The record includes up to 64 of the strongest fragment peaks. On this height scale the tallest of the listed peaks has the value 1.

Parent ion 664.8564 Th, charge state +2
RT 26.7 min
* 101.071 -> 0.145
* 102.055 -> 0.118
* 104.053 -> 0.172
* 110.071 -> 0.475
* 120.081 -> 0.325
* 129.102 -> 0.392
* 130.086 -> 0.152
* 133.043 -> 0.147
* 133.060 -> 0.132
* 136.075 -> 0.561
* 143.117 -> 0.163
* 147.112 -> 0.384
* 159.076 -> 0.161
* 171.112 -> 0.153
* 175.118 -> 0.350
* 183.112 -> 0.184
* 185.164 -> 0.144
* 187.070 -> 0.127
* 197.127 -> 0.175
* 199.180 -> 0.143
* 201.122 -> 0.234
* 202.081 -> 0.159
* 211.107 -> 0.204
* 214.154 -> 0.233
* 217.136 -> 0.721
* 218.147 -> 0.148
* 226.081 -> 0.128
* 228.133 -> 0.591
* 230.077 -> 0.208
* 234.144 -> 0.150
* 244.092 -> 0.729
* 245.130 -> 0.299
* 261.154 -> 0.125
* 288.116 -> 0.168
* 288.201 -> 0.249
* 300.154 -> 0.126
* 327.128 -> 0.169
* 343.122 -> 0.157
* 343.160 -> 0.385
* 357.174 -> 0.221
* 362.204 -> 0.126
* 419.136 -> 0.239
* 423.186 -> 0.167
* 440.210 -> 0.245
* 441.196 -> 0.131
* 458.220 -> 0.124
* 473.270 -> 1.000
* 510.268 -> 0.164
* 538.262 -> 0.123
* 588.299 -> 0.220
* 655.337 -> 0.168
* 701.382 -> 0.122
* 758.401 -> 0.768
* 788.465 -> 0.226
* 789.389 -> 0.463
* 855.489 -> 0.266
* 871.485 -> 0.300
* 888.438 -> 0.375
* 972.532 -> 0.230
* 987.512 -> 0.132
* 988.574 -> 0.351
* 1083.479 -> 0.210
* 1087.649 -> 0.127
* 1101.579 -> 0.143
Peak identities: 147.112 y1 +K, 218.147 y2 +A, 473.270 y5 +PSA, 588.299 y6 +D, 701.382 y7 +L, 758.401 y8 +G, 871.485 y9 +I, 972.532 y10 +T, 1101.579 y11 +E, 228.133 b2 +LN, 357.174 b3 +E, 458.220 b4 +T, 129.102 y1-18, 130.086 y1-17, 201.122 y2-17, 211.107 b2-17, 440.210 b4-18, 441.196 b4-17, 102.055 imm. E
Putative IDs: {"LNETIGLDPSAAK": "firm, 99%"}
Modified residues: none
Chemical formula: C57H97N15O21
Monoisotopic mass: 1327.6983 Da
Error: -0.1 ppm
Matched intensity: 35%
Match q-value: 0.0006
Taxon: Arabidopsis thaliana
Neutral mass: 1327.698 Da
Order not fixed by the main ion series: L1-N2, P9-A11

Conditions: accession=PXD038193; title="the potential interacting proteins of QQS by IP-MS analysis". Source species: Arabidopsis thaliana. Conditions of this sample: material: anthers; time: flower stage 12-15; genotype: QQS overexpression (35S:QQS-Flag); extract: anti-FLAG immunoprecipitation. Digestion enzyme: trypsin. Fragmentation: HCD; instrument: LTQ.